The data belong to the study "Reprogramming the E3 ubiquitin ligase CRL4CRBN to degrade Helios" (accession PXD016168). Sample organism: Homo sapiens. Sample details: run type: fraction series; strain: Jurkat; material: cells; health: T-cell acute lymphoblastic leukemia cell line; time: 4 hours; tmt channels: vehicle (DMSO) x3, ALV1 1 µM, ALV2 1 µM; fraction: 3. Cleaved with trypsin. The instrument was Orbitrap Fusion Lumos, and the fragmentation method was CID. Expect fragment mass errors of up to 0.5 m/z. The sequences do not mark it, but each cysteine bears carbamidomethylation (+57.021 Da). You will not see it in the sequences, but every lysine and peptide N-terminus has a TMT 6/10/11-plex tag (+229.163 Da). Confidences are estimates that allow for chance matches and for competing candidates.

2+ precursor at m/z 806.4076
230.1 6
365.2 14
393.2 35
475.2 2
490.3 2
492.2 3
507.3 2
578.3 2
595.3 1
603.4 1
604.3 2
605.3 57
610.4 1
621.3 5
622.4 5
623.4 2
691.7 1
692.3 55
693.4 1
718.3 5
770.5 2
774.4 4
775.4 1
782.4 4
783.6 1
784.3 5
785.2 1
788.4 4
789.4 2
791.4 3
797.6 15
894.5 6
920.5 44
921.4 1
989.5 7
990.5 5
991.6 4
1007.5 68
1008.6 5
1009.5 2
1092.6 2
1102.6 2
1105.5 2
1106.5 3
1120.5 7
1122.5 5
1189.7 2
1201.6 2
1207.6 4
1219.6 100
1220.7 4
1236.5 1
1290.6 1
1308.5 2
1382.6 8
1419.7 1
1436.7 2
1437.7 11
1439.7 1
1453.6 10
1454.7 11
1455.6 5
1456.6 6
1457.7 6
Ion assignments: 492.2 [y4], 692.3 [y6 +SI], 894.5 [y8 +SD], 1007.5 [y9 +I], 1122.5 [y10 +D], 1219.6 [y11 +P], 393.2 [b1 +Y], 490.3 [b2 +P], 718.3 [b4 +DI], 920.5 [b6 +SD], 1120.5 [b8 +SI], 1207.6 [b9 +S], 1437.7 [b11 +TE], 475.2 [y4-NH3], 1105.5 [y10-NH3], 1201.6 [y11-H2O], 788.4 [b5-NH3], 1102.6 [b8-H2O], 1290.6 [b10-H2O], 1419.7 [b11-H2O], 365.2 [a1], 605.3 [y5 or b3], 797.6 [precursor-H2O²⁺], 693.4 [y6 13C], 921.4 [b6 13C], 1008.6 [y9 13C], 1220.7 [y11 13C]
Putative peptide: YPDISDSISTER
How sure: very high, 99%
Modified residues: only the fixed ones; Chemical formula: C66[13C]4H111N16[15N]O26; Calculated mass: 1610.7991 Da; Error: +1.0 ppm; Taxon: Homo sapiens; Measured neutral mass: 1610.801 Da; Residues the ladder does not order: S5-D6, S7-I8, T10-E11